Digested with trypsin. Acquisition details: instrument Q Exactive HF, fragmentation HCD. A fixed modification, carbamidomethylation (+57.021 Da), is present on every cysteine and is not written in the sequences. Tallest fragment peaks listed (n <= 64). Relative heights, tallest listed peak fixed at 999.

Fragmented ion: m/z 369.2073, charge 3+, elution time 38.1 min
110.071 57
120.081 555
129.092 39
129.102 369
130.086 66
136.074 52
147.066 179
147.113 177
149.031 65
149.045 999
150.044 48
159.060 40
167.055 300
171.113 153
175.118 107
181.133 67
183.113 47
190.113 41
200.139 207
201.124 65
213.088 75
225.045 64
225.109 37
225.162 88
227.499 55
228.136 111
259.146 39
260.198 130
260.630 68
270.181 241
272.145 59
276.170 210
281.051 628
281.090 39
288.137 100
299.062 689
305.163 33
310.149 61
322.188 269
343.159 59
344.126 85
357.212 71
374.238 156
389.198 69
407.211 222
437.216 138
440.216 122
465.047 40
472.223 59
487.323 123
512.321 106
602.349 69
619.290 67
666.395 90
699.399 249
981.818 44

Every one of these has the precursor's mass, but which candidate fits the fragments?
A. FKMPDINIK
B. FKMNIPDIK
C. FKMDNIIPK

(A)
Matching the b and y ions to the spectrum gives 10 for A, 5 for B and 4 for C.

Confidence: confident
Annotation:
120.081	imm. F
129.102	y1-H2O
130.086	y1-NH3
147.113	y1
259.146	b2-NH3
260.198	y2
276.170	b2
310.149	b5 2+
343.159	internal DIN
344.126	internal MPD
357.212	y3-NH3
374.238	y3
389.198	b3-H2O
407.211	b3
440.216	internal PDIN
472.223	internal KMPD
487.323	y4
602.349	y5
619.290	b5
699.399	y6